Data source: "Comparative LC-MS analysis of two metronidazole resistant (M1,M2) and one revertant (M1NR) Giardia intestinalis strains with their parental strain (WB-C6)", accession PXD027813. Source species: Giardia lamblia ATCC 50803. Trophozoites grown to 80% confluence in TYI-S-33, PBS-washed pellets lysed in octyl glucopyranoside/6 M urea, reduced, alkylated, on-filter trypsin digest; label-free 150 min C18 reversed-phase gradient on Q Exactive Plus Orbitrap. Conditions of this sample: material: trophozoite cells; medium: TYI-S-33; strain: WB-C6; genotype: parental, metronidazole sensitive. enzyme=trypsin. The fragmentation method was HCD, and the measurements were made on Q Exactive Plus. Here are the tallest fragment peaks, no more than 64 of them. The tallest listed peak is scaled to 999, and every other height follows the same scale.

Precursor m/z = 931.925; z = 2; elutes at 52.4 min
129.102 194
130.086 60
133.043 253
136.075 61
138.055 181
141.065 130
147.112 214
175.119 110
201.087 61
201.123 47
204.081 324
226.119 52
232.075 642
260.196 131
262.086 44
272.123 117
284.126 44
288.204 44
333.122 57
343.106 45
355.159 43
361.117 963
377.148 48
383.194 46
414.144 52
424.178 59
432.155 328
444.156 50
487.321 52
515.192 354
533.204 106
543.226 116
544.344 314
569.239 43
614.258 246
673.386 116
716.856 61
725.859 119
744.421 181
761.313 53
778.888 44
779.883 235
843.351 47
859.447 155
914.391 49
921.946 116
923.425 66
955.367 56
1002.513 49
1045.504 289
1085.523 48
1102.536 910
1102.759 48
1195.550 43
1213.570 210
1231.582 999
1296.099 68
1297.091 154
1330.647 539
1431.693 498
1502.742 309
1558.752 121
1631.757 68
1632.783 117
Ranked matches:
#1 C[Carbamidomethyl]AEATVEGGEDAEGNIIK | 0.99
Modifications: carbamidomethylation on C1 | Theoretical neutral mass: 1861.8364 Da | Bonds covered: 14 of 17 | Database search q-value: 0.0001 | From protein: Uncharacterized protein (GL50803_0016811, A8BDY5) | Residues: 704-721 | Precursor neutral mass: 1861.835 Da
What each peak is: 147.112 = y1+ +K, 260.196 = y2+ +I, 487.321 = y4+ +NI, 544.344 = y5+ +G, 673.386 = y6+ +E, 744.421 = y7+ +A, 859.447 = y8+ +D, 1045.504 = y10+ +GE, 1102.536 = y11+ +G, 1231.582 = y12+ +E, 1330.647 = y13+ +V, 1431.693 = y14+ +T, 1502.742 = y15+ +A, 1631.757 = y16+ +E, 232.075 = b2+ +C[Carbamidomethyl]A, 361.117 = b3+ +E, 432.155 = b4+ +A, 533.204 = b5+ +T, 761.313 = b7+ +VE, 129.102 = y1-H2O+, 130.086 = y1-NH3+, 1213.570 = y12-H2O+, 343.106 = b3-H2O+, 414.144 = b4-H2O+, 515.192 = b5-H2O+, 614.258 = b6-H2O+, 133.043 = a1+, 204.081 = a2+, 333.122 = a3+, 201.087 = AE internal, 201.123 = TV internal, 272.123 = AEA internal